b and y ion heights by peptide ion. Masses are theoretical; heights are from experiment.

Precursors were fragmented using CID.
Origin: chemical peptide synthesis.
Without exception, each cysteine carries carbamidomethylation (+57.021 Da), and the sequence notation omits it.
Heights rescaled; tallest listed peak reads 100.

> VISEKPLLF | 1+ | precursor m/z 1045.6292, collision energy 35
{429.234, 10%} b4
{489.307, 8%} y4
{557.329, 14%} b5
{617.402, 7%} y5
{654.382, 3%} b6
{746.445, 4%} y6
{767.466, 13%} b7
{833.477, 10%} y7
{880.550, 100%} b8

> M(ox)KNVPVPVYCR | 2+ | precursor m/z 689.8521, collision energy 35
{276.138, 6%} b2
{335.150, 2%} y2
{343.189, 1%} b6 2+
{390.181, 7%} b3
{391.715, 3%} b7 2+
{397.205, 2%} y6 2+
{489.249, 25%} b4
{498.213, 10%} y3
{586.302, 3%} b5
{597.281, 3%} y4
{616.334, 3%} y10 2+
{694.334, 16%} y5
{793.403, 2%} y6
{881.491, 4%} b8
{890.455, 100%} y7
{989.524, 14%} y8
{1044.555, 1%} b9
{1103.567, 22%} y9
{1231.662, 1%} y10

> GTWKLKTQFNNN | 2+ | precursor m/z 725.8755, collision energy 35
{247.104, 12%} y2
{345.156, 8%} b3
{357.719, 2%} b6 2+
{361.147, 16%} y3
{433.212, 2%} y7 2+
{472.272, 2%} b8 2+
{473.251, 20%} b4
{489.754, 9%} y8 2+
{508.215, 37%} y4
{545.806, 19%} b9 2+
{553.801, 26%} y9 2+
{586.335, 90%} b5
{602.827, 34%} b10 2+
{636.274, 23%} y5
{646.841, 52%} y10 2+
{659.849, 98%} b11 2+
{697.365, 39%} y11 2+
{714.430, 46%} b6
{737.321, 24%} y6
{815.477, 23%} b7
{865.416, 79%} y7
{943.536, 52%} b8
{978.500, 100%} y8
{1090.604, 47%} b9
{1106.595, 17%} y9
{1204.647, 20%} b10
{1292.675, 2%} y10
{1318.690, 3%} b11